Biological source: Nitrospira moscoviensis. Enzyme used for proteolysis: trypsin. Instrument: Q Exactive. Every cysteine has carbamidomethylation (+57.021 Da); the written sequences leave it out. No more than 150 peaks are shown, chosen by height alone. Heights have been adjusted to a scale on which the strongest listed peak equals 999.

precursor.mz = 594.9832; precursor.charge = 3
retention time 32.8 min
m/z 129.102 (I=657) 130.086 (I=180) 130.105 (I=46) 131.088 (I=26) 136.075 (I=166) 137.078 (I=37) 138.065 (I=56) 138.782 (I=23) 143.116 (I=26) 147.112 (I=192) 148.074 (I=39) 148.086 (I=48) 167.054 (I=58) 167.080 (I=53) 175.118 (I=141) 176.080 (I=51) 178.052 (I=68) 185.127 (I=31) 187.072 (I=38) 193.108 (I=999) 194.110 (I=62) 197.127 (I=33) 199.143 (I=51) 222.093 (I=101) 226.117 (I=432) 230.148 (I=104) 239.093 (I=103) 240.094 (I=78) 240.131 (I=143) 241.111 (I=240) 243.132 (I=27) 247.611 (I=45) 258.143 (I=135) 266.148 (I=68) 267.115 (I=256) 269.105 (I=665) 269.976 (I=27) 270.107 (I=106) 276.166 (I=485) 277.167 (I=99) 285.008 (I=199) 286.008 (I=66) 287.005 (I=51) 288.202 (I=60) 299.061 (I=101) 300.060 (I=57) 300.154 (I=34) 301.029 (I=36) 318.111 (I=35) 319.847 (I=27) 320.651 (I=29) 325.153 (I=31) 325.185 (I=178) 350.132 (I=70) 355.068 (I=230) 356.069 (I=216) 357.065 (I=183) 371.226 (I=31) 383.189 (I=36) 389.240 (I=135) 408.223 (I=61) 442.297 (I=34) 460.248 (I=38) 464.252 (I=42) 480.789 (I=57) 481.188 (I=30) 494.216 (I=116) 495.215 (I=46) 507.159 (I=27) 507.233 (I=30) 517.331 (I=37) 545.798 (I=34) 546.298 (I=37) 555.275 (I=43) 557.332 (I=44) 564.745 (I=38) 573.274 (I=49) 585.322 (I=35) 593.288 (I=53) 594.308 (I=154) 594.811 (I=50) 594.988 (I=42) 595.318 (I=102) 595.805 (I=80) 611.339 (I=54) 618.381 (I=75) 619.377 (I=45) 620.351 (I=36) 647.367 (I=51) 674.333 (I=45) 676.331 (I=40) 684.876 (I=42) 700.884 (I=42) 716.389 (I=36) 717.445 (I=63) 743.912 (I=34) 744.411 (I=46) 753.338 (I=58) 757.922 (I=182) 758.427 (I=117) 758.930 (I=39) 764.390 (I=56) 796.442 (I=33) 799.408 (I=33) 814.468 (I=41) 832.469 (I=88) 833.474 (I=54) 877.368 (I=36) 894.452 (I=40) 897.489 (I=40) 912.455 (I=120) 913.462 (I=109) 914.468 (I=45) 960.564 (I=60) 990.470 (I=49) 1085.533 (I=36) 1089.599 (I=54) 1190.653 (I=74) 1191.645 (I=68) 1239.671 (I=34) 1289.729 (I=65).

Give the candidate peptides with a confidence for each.
- HMPQVTEKDVTKLEK, probability 99%

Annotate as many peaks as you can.
y1 147.112, y3 389.240, y4 517.331, y5 618.381, y6 717.445, y7 832.469, y8 960.564, y8^2 480.789, y9 1089.599, y10 1190.653, y11 1289.729, y13^2 757.922, b2 269.105, b4 494.216, b4^2 247.611, b5 593.288, y1-H2O 129.102, y1-NH3 130.086, y2-H2O 258.143, y3-H2O 371.226, y7-H2O 814.468, y7-NH3^2 408.223, y12-NH3^2 700.884, b6-H2O 676.331, a2 241.111, int. PQV 325.185, int. VTKL 442.297, int. PQVTE 555.275, y1-H2O+i 130.105, y1-NH3+i 131.088, b2+i 270.107, b4+i 495.215, y13^2+i 758.427, y13^2+2i 758.930, y7+i 833.474

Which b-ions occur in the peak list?
b2, b4 and b5.

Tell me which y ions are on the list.
y1, y3, y4, y5, y6, y7, y8, y9, y10, y11 and y13.